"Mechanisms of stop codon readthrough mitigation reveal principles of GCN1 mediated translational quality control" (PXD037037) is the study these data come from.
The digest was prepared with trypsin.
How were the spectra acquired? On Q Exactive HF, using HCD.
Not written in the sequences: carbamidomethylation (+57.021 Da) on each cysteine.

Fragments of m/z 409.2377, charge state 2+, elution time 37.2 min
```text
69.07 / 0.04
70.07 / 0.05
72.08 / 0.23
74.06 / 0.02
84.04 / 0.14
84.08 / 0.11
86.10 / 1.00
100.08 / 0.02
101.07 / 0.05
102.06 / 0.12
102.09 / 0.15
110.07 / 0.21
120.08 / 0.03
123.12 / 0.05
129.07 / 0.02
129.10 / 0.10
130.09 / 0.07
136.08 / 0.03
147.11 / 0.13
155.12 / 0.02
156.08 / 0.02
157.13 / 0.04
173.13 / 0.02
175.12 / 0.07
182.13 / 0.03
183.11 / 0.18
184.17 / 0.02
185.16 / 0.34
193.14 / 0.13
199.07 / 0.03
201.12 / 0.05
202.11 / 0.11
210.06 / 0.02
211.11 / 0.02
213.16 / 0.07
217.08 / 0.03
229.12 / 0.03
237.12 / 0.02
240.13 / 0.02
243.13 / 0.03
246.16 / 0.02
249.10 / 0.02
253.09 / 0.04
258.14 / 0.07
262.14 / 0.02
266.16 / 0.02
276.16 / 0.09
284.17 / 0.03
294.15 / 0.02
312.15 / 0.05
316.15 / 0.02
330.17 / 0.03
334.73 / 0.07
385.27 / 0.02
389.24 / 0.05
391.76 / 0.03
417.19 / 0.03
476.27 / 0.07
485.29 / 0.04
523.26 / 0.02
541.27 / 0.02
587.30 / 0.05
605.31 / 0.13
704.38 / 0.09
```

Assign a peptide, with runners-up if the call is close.
IVESLEK
Match confidence: confident

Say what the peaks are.
86.10 (imm L/I), 185.16 (a(2)), 72.08 (imm V), 183.11 (internal-SL-H2O), 84.04 (imm E-H2O), 605.31 (y(5)), 147.11 (y(1)), 102.06 (imm E), 84.08 (imm K-NH3), 129.10 (y(1)-H2O), 704.38 (y(6)), 276.16 (y(2)), 258.14 (y(2)-H2O), 213.16 (b(2)), 476.27 (y(4)), 130.09 (y(1)-NH3), 201.12 (internal-SL), 312.15 (internal-ESL-H2O), 587.30 (y(5)-H2O), 389.24 (y(3)), 243.13 (internal-LE), 330.17 (internal-ESL), 229.12 (internal-VE), 199.07 (internal-ES-H2O), 217.08 (internal-ES), 173.13 (internal-SL-CO), 316.15 (internal-VES), 211.11 (internal-VE-H2O)

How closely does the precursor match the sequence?
m/z calculated: 409.2369. Resulting error: +1.9 ppm.

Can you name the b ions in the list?
b2.